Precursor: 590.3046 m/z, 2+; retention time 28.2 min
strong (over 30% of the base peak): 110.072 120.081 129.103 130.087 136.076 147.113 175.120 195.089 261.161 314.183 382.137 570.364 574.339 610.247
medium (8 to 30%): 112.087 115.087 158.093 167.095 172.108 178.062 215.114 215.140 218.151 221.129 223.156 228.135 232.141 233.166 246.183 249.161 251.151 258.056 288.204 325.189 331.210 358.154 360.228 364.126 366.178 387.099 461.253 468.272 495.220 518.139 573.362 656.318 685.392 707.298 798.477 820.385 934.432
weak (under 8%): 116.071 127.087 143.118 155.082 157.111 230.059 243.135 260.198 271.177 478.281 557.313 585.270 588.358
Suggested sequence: DEHLDPINVK
Reliability: 0.99
Molecular formula: C51H82N14O18
Error: +1.3 ppm
Backbone bonds with an ion: 8 of 9
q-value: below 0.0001
Observed mass: 1178.595 Da
Fragment assignments: 110.072 immonium H, 129.103 y1-H2O, 147.113 y1, 130.087 y1-NH3, 570.364 y5, 382.137 b3, 610.247 b5, 360.228 y3, 468.272 y8++, 685.392 y6, 798.477 y7, 820.385 b7, 246.183 y2, 325.189 int. PIN, 707.298 b6, 495.220 b4, 934.432 b8, 366.178 int. HLD, 364.126 b3-H2O

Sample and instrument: Protein cleavage by trypsin. Dissociation method: HCD.